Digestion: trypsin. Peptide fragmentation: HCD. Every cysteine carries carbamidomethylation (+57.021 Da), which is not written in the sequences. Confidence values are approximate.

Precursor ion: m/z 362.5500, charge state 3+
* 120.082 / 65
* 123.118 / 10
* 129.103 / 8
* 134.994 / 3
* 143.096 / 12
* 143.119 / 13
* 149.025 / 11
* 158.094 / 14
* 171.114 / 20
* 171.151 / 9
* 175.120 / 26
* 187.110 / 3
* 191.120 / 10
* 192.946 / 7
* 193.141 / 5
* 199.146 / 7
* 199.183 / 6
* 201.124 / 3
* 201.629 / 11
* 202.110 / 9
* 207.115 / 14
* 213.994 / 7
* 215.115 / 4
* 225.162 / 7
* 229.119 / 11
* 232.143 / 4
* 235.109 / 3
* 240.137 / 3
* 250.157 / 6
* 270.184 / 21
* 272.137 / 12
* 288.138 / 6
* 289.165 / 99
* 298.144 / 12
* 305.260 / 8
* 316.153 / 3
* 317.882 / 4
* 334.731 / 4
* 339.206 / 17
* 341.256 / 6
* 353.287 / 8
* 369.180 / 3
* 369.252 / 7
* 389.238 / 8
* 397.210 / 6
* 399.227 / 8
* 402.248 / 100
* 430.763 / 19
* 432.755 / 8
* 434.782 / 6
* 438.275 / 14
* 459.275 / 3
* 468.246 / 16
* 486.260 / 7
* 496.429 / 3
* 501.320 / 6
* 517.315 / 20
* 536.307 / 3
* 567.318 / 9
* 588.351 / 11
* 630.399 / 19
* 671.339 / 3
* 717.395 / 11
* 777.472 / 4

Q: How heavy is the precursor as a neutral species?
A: 1084.628 Da; that is (m/z − 1.00728) times 3.

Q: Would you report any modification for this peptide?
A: No, none to report.

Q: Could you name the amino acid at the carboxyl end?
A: Arginine, symbol R.

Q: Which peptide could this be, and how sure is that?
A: VAVVESVIGGR [confident]

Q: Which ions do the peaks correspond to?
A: 143.119 a2+, 158.094 y1-NH3+, 171.114 b2+, 171.151 internal VV-CO, 175.120 y1+, 187.110 internal SV, 199.146 internal VV, 201.124 internal VE-CO, 201.629 y4++, 215.115 y2-NH3+, 229.119 internal VE, 232.143 y2+, 270.184 b3+, 272.137 y3-NH3+, 289.165 y3+, 298.144 internal VES-H2O, 316.153 internal VES, 341.256 a4+, 369.252 b4+, 399.227 internal AVVE, 402.248 y4+, 501.320 y5+, 567.318 b6-H2O+, 588.351 y6+, 717.395 y7+

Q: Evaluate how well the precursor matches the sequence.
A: A theoretical m/z of 362.5486 puts the error at +3.8 ppm.

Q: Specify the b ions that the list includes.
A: b2, b3 and b4.

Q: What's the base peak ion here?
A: m/z 402.248 is assigned as y4+, that is, the last 4 residues (IGGR), charge 1+.